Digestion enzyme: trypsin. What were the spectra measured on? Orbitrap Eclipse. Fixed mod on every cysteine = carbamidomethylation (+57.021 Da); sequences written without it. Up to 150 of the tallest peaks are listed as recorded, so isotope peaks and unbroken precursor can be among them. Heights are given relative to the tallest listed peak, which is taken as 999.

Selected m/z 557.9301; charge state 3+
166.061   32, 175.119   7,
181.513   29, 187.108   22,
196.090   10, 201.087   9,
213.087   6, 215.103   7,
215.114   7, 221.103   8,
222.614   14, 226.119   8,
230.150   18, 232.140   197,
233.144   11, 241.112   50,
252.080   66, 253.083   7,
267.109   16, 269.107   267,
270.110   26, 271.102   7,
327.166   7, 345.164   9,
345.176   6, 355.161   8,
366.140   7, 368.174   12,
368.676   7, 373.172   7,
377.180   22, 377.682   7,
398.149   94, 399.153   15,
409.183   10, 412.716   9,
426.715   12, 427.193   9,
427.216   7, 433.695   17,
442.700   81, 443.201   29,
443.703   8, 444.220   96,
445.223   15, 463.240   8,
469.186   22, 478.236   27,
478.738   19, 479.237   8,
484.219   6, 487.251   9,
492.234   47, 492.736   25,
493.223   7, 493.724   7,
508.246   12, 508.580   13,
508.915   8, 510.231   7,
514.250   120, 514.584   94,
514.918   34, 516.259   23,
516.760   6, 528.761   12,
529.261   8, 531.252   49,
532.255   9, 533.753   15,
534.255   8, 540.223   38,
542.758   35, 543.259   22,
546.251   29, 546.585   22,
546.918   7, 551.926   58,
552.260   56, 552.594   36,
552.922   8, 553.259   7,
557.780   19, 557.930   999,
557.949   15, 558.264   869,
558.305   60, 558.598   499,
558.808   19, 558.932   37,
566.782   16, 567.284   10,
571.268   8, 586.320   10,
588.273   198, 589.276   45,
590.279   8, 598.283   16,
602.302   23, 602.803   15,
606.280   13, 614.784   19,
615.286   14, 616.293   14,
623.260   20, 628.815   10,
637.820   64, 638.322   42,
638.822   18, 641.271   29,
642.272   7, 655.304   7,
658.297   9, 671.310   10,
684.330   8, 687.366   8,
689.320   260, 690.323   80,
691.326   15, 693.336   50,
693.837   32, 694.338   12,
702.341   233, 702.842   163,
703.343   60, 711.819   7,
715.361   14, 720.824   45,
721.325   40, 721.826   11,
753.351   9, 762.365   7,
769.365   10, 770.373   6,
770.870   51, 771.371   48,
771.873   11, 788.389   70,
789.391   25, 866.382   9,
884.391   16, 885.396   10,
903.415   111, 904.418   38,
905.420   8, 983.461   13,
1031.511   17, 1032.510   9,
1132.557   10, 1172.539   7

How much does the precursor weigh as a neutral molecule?
Computed: 1670.768 Da. Method: (m/z − 1.00728) × 3.

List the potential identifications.
MHEAATKDVTGSPDGR (0.99)

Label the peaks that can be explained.
prec+++ (557.930) | prec+++ iso1 (558.264) | prec+++ iso2 (558.598) | b2+ (269.107) | y7+ (689.320) | y14++ (702.341) | y6+ (588.273) | y2+ (232.140) | y14++ iso1 (702.842) | y15+++ (514.250) | y9+ (903.415) | y4+ (444.220) | b3+ (398.149) | y15+++ iso1 (514.584) | b8++ (442.700) | y7+ iso1 (690.323) | y8+ (788.389) | y13++ (637.820) | y14++ iso2 (703.343) | prec-H2O+++ (551.926) | prec-H2O+++ iso1 (552.260) | y15++ (770.870) | y14-H2O++ (693.336) | a2+ (241.112) | y5+ (531.252) | y15++ iso1 (771.371) | b9++ (492.234) | b14++ (720.824) | y6+ iso1 (589.276) | y13++ iso1 (638.322) | b14++ iso1 (721.325) | b5+ (540.223) | y9+ iso1 (904.418) | prec+++ iso3 (558.932) | prec-H2O+++ iso2 (552.594) | b10++ (542.758) | y15+++ iso2 (514.918) | y14-H2O++ iso1 (693.837) | b6+ (641.271) | b8++ iso1 (443.201) | int. PDG (270.110) | b9++ iso1 (492.736) | y8+ iso1 (789.391) | y12++ (602.302) | y10++ (516.259) | b10++ iso1 (543.259) | int. DV-CO (187.108) | b4+ (469.186) | b6-H2O+ (623.260) | b12++ (614.784) | y13++ iso2 (638.822) | int. TK (230.150) | b8-H2O++ (433.695) | y10+ (1031.511) | y11++ (566.782) | int. HE (267.109) | b8+ (884.391) | y4+ iso1 (445.223) | y12++ iso1 (602.803) | b3+ iso1 (399.153) | y7+ iso2 (691.326) | b10-H2O++ (533.753) | b12++ iso1 (615.286) | y4++ (222.614) | b9+ (983.461) | y14-H2O++ iso2 (694.338) | y2+ iso1 (233.144) | b14++ iso2 (721.826) | y15++ iso2 (771.873) | y7-H2O+ (671.310) | int. HEAA (409.183) | y11+ (1132.557) | y13-H2O++ (628.815) | b8+ iso1 (885.396) | b7+ (769.365) | y11++ iso1 (567.284) | y5+ iso1 (532.255) | y7++ (345.164) | b8-H2O+ (866.382) | y4-NH3+ (427.193) | int. EA (201.087) | y10+ iso1 (1032.510) | b11++ (571.268) | y6+ iso2 (590.279) | y9+ iso2 (905.420) | b8++ iso2 (443.703) | b10-H2O++ iso1 (534.255) | int. TKD-H2O (327.166) | int. DV (215.103) | int. EAAT (373.172) | y1+ (175.119) | b6+ iso1 (642.272) | y2-NH3+ (215.114) | b14-H2O++ (711.819) | b7+ iso1 (770.373) | y10++ iso1 (516.760) | int. TKD (345.176) | int. PD (213.087)